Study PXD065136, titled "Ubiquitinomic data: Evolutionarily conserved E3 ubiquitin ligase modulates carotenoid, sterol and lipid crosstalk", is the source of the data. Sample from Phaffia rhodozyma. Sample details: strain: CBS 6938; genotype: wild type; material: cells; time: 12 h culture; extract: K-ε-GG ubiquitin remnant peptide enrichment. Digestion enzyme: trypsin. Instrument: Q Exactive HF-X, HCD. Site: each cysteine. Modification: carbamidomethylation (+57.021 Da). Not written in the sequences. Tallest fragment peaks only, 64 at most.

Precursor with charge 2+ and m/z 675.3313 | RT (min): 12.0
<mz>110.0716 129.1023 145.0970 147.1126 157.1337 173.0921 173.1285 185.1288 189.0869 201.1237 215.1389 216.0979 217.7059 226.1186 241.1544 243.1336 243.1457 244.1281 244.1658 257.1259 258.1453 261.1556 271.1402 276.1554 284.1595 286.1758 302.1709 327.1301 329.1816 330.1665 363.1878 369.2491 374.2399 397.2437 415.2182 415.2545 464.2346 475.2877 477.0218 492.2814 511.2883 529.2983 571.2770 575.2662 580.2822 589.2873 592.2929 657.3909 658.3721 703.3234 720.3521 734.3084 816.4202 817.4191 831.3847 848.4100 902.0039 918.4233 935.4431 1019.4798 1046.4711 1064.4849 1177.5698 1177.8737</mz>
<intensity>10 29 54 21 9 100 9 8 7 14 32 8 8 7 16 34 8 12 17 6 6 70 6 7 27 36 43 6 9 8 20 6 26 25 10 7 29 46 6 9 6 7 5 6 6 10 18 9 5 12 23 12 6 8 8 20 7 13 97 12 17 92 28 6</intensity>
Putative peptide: TAIESQQQTSEK [0.99]
Theoretical neutral mass: 1348.6470 Da | Error: +0.7 ppm | Cleavages seen: 10 of 11 | From protein: Uncharacterized protein (A0A0F7SVN5) | Protein's organism: Phaffia rhodozyma
Identified fragments:
- 147.1126: y1
- 276.1554: y2
- 363.1878: y3
- 464.2346: y4
- 592.2929: y5
- 720.3521: y6
- 848.4100: y7
- 935.4431: y8
- 1064.4849: y9
- 1177.5698: y10
- 589.2873: y10 2+
- 173.0921: b2
- 286.1758: b3
- 415.2182: b4
- 129.1023: y1-H2O
- 258.1453: y2-H2O
- 575.2662: y5-NH3
- 703.3234: y6-NH3
- 831.3847: y7-NH3
- 918.4233: y8-NH3
- 1046.4711: y9-H2O
- 580.2822: y10-H2O 2+
- 145.0970: a2
- 157.1337: internal AI-CO
- 185.1288: internal AI
- 189.0869: internal TS
- 215.1389: internal IE-CO
- 216.0979: internal SQ
- 243.1336: internal IE
- 257.1259: internal QQ
- 330.1665: internal IES